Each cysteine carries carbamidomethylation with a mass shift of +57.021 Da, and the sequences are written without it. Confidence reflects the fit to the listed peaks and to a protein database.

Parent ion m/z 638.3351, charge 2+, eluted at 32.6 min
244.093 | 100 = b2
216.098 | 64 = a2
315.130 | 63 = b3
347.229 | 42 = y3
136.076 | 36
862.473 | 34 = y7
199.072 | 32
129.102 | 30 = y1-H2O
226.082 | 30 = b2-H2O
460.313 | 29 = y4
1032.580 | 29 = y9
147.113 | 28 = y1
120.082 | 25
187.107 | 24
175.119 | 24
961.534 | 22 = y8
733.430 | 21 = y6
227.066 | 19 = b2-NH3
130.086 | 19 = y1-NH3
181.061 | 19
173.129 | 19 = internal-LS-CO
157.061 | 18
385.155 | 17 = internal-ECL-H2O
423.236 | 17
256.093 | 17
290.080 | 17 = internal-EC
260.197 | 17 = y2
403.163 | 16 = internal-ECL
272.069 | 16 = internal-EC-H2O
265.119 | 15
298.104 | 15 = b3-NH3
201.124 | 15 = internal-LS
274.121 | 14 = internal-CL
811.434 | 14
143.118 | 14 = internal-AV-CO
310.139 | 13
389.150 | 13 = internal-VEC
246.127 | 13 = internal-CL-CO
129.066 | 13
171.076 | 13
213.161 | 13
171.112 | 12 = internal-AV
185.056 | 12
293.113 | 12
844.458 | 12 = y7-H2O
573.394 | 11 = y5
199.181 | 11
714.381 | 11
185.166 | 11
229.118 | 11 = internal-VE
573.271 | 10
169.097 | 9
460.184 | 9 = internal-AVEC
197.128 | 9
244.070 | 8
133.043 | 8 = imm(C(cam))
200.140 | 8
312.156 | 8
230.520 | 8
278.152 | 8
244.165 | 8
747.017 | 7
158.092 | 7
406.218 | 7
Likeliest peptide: NEAVECLLSLK
Probability correct: 99%
Runners-up: none in contention
Modified residues: only the fixed ones | Formula: C54H94N14O19S | Mass error: +1.3 ppm | Intensity explained: 64% | Cleavages seen: 9 of 10 | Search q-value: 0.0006 | Source protein: Bifunctional glutamate/proline--tRNA ligase (EPRS1, P07814) | Location: 851-861 | Protein's organism: Homo sapiens | Precursor neutral mass: 1274.656 Da | Residues whose order the peaks leave open: N1-E2

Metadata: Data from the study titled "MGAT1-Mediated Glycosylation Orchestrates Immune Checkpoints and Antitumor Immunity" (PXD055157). The sample was prepared from Homo sapiens. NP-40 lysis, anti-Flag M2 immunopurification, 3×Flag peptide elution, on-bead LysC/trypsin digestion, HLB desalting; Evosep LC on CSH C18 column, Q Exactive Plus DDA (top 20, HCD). Experimental condition: strain: MDA-MB-468; material: cell lysate; extract: anti-Flag immunopurification, on-bead digest. Protein cleavage by trypsin. These are HCD spectra acquired on Q Exactive Plus.